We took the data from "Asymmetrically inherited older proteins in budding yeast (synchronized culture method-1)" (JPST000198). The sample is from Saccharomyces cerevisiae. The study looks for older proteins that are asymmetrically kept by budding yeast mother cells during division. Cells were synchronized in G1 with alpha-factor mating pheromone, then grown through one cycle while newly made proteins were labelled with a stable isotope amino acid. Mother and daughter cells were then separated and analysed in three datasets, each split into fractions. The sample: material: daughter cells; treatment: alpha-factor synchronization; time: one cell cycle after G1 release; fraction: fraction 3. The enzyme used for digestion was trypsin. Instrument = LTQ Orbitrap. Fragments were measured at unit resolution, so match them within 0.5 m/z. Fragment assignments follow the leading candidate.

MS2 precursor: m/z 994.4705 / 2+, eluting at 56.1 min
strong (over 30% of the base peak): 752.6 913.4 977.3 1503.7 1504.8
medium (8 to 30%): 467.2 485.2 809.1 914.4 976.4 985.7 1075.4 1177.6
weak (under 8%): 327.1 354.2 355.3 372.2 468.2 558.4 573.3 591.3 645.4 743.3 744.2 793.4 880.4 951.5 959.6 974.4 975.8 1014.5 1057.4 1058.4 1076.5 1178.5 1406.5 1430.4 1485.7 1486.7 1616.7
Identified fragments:
- y5+, 558.4
- y6+, 645.4
- y9+, 913.4
- y10+, 1014.5
- y11+, 1177.6
- y14+, 1406.5
- y15+, 1503.7
- y15++, 752.6
- y16+, 1616.7
- y16++, 809.1
- b3+, 372.2
- b4+, 485.2
- b9+, 974.4
- b10+, 1075.4
- y15-H2O+, 1485.7
- y15-H2O++, 743.3
- b3-H2O+, 354.2
- b4-H2O+, 467.2
- b8-H2O+, 793.4
- b10-H2O+, 1057.4
- b10-NH3+, 1058.4
- parent-H2O++, 985.7
- y9+ M+1, 914.4
- b10+ M+1, 1076.5
- y11+ M+1, 1178.5
- y15+ M+1, 1504.8
Peptide matches:
- QNEIPGGDYTPGNSPSVQK [90%]
PTMs: none; Molecular formula: C84H130N24O32; Monoisotopic mass: 1986.9283 Da; Precursor mass error: -0.9 ppm; Backbone bonds with an ion: 8 of 18; Protein: Chitin biosynthesis protein CHS6 (CHS6, P40955); Precursor neutral mass: 1986.926 Da; Residues whose order the peaks leave open: Q1-E3, G6-D8, P11-N13, P15-K19